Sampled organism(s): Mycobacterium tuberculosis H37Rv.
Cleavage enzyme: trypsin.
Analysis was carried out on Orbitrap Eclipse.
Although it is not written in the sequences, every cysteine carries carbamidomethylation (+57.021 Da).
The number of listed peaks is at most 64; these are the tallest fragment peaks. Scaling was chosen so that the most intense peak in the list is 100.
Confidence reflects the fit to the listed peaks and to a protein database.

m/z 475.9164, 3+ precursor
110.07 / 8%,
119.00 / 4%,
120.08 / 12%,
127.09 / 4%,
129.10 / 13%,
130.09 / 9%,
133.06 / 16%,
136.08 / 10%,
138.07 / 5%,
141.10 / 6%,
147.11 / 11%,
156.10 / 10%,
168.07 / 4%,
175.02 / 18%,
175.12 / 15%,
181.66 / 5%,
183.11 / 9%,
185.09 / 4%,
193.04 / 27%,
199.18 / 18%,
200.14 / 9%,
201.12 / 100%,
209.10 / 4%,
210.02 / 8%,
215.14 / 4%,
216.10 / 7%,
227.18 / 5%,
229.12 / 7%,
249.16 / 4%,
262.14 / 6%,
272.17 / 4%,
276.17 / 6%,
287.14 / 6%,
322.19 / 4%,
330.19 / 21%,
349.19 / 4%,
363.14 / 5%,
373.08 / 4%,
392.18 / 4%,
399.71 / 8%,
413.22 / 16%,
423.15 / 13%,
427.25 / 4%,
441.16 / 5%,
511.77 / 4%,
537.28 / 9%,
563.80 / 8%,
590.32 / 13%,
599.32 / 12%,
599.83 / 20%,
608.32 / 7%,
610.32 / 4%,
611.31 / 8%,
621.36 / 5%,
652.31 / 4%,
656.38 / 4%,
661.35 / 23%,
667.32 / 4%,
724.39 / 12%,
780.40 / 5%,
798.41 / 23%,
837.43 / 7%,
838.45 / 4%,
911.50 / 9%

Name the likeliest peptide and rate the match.
DIASQIHAISGADK [firm]

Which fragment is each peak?
imm. H 110.07
y1-H2O 129.10
y1-NH3 130.09
y1 147.11
a2 201.12
internal-SGA 216.10
b2 229.12
y2 262.14
internal-ASQ 287.14
internal-IHA 322.19
y8++ 399.71
y10-NH3++ 511.77
y11++ 563.80
y6 590.32
y12++ 599.32
b6-H2O 610.32
b6-NH3 611.31
y7 661.35
y8-H2O 780.40
y8 798.41
y9 911.50

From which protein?
Oligopeptide-binding protein OppA (oppA, P9WGU5), residues 174 to 187.

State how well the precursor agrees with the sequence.
The deviation from the calculated m/z of 475.9159 is +1.0 ppm.

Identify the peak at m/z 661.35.
m/z 661.35, ion y7, the last 7 residues (AISGADK), charge 1+.